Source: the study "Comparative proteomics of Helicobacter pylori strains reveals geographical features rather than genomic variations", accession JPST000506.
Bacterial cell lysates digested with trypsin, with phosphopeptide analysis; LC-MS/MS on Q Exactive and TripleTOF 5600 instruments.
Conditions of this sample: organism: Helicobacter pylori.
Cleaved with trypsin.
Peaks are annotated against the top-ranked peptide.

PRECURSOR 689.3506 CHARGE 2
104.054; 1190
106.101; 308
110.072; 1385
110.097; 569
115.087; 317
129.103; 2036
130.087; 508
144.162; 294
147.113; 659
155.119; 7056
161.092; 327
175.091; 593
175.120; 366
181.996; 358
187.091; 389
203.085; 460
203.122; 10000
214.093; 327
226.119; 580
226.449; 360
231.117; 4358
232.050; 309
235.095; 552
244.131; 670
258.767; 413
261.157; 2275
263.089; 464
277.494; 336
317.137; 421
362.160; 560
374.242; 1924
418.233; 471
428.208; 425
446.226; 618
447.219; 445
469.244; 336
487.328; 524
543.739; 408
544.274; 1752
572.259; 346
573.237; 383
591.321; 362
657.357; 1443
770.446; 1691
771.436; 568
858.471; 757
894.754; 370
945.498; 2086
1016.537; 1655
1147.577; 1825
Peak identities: 147.113 [y1 +K], 261.157 [y2 +N], 374.242 [y3 +I], 487.328 [y4 +I], 858.471 [y7 +NEQ], 945.498 [y8 +S], 1016.537 [y9 +A], 1147.577 [y10 +M], 231.117 [b2 +VM], 362.160 [b3 +M], 129.103 [y1-H2O], 130.087 [y1-NH3], 244.131 [y2-NH3], 203.122 [a2], 175.091 [MA-CO internal], 203.085 [MA internal], 235.095 [MM-CO internal], 263.089 [MM internal], 104.054 [imm. M]
Proposed peptide: VMMASNEQIINK
Assignment confidence: 0.90
Alternatives: -
Modified residues: none
Explained intensity: 58%
Backbone bonds with an ion: 8 of 11
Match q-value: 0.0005
Order taken from the database: V1-M2, N6-Q8